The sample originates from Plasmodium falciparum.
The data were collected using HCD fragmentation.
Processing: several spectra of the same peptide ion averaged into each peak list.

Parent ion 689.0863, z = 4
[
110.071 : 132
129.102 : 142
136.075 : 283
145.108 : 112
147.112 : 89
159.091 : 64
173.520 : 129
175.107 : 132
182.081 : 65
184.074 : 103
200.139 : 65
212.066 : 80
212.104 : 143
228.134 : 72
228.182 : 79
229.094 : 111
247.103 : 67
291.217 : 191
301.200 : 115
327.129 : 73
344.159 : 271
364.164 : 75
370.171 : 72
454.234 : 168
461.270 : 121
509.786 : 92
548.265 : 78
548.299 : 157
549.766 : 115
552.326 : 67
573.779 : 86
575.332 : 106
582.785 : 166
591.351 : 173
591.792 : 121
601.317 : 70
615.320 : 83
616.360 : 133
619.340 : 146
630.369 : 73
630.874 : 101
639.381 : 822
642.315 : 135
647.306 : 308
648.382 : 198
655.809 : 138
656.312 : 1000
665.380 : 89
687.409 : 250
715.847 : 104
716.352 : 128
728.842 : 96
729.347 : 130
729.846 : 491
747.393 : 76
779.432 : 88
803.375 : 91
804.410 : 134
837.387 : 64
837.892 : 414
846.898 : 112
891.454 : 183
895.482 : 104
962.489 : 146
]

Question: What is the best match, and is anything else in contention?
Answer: (itraq4)-GC(cam)K(itraq4)ASDTSSEFFSVASGMK(itraq4)PNN
How sure: 99%

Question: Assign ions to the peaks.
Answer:
| m/z | ion |
|---|---|
| 145.108 | tag ion |
| 212.104 | internal-PN |
| 229.094 | y2-18 |
| 247.103 | y2 |
| 327.129 | y3-17 |
| 344.159 | y3 |
| 454.234 | b6^2 |
| 461.270 | internal-GMK(itraq4) |
| 548.299 | internal-SGMK(itraq4) |
| 582.785 | b9-18^2 |
| 591.792 | b9^2 |
| 616.360 | y4 |
| 647.306 | b10-18^2 |
| 656.312 | b10^2 |
| 729.846 | b11^2 |
| 747.393 | y5 |
| 803.375 | b12^2 |
| 804.410 | y6 |
| 837.892 | b13-18^2 |
| 846.898 | b13^2 |
| 891.454 | y7 |
| 962.489 | y8 |